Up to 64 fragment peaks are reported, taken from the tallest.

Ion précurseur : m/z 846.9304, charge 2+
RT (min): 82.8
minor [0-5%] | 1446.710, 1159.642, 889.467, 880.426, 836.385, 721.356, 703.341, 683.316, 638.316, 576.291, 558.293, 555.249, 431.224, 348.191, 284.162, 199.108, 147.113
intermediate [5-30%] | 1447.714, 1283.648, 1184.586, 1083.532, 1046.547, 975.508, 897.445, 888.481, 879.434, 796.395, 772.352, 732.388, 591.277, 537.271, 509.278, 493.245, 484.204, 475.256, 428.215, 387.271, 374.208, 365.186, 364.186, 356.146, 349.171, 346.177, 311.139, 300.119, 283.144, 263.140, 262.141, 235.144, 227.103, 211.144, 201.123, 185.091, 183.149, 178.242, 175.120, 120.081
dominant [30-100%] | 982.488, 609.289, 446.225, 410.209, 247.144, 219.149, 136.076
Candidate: VFYVTTPIYYPSDK (0.99)
Formula: C83H117N15O23
Theoretical neutral mass: 1691.8447 Da
Bond coverage: 11 of 13
Measured neutral mass: 1691.846 Da
Stretches of unproven order: V1-F2, P7-I8
Peak labels: 147.113 [y1], 262.141 [y2], 349.171 [y3], 446.225 [y4], 609.289 [y5], 772.352 [y6], 982.488 [y8], 1083.532 [y9], 1184.586 [y10], 1283.648 [y11], 1446.710 [y12], 247.144 [b2], 410.209 [b3], 509.278 [b4], 428.215 [y4-H2O], 591.277 [y5-H2O], 219.149 [a2], 183.149 [int PI-CO], 185.091 [int PS], 199.108 [int TP], 201.123 [int VT], 211.144 [int PI], 235.144 [int YV-CO], 263.140 [int YV], 283.144 [int FY-CO], 300.119 [int PSD], 311.139 [int FY], 346.177 [int YVT-H2O], 364.186 [int YVT], 374.208 [int PIY], 475.256 [int TPIY], 537.271 [int PIYY], 721.356 [int PIYYPS], 120.081 [immonium F], 136.076 [immonium Y], 1447.714 [y12 isotope]

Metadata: Sample origin: Moorella thermoacetica ATCC 39073. Conditions of this sample: strain: ATCC 39073. Digestion: trypsin. Fragmentation was carried out by HCD, with Orbitrap Fusion Lumos as the instrument.